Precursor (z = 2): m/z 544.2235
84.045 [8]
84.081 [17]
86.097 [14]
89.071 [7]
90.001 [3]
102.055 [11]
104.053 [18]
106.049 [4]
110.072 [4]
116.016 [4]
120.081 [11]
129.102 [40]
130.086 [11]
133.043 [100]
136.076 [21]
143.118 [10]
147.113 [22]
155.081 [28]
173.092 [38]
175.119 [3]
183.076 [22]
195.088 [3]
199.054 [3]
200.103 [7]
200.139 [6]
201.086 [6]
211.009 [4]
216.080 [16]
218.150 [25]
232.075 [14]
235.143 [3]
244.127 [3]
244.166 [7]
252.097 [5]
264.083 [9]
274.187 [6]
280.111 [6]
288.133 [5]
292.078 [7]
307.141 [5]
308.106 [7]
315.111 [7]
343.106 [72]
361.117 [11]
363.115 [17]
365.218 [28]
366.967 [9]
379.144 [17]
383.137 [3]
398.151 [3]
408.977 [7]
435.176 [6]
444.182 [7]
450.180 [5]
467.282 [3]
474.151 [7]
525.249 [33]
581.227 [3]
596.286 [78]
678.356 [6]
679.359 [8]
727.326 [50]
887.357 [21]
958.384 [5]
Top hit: EAC(cam)MAC(cam)FAK
Match confidence: 99%
Elemental formula: C44H70N12O14S3; Intensity explained: 76%; Bond coverage: 7 of 8; Order taken from the database: E1-A2
Assignments:
133.043  imm C(cam)
596.286  y5
343.106  b3-H2O
727.326  y6
129.102  y1-H2O
173.092  a2
525.249  y4
365.218  y3
218.150  y2
183.076  b2-H2O
147.113  y1
887.357  y7
104.053  imm M
84.081  imm K-NH3
379.144  internal AC(cam)F
363.115  internal AC(cam)M
232.075  internal AC(cam)
102.055  a1
120.081  imm F
130.086  y1-NH3
361.117  b3
264.083  internal C(cam)M-CO
84.045  imm E-H2O
292.078  internal C(cam)M
474.151  b4-H2O
308.106  internal C(cam)F
444.182  y7^2
201.086  b2
280.111  internal C(cam)F-CO
200.139  y2-H2O
450.180  internal AC(cam)FA

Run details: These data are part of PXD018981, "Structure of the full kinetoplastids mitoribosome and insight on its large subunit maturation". Organisms in this study: Leishmania tarentolae and Trypanosoma cruzi cruzi. Proteolysis was carried out with trypsin. Mass spectrometer used: Q Exactive.